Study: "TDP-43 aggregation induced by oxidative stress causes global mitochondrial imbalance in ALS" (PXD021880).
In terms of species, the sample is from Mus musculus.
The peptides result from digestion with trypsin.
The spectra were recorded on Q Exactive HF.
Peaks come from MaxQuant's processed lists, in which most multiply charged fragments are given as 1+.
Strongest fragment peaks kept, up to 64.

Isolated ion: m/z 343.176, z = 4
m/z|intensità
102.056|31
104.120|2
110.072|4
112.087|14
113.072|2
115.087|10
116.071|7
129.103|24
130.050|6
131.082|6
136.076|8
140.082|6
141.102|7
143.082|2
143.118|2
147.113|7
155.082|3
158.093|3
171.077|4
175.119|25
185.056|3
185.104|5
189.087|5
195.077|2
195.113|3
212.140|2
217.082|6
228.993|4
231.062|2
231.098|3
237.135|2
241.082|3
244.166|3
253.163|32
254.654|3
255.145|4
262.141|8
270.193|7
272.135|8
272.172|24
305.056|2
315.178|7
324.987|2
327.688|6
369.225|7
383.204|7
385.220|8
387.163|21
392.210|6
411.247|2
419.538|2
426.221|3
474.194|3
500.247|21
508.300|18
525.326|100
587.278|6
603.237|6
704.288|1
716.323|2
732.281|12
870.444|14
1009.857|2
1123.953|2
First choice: IRDDSEEPRPR (confident)
PTMs: none
Chemical formula: C55H92N20O21
Calculated mass: 1368.6746 Da
Matched intensity: 68%
Bonds covered: 9 of 10
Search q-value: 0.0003
Protein: Cullin-7 (Cul7, Q8VE73)
Taxon: Mus musculus
Residues whose order the peaks leave open: P8-R9
Peaks accounted for: 102.056 imm(E) | 112.087 imm(R-NH3) | 158.093 y1-NH3 | 175.119 y1 | 189.087 internal-SE-CO | 217.082 internal-SE | 231.062 internal-DD | 253.163 b2-NH3 | 254.654 y4-NH3++ | 255.145 y2-NH3 | 270.193 b2 | 272.135 internal-RD | 272.172 y2 | 327.688 y5++ | 383.204 y6-H2O++ | 385.220 b3 | 387.163 internal-RDD | 392.210 y6++ | 411.247 y3-NH3 | 419.538 y10+++ | 474.194 internal-RDDS | 500.247 b4 | 508.300 y4-NH3 | 525.326 y4 | 587.278 b5 | 716.323 b6 | 870.444 y7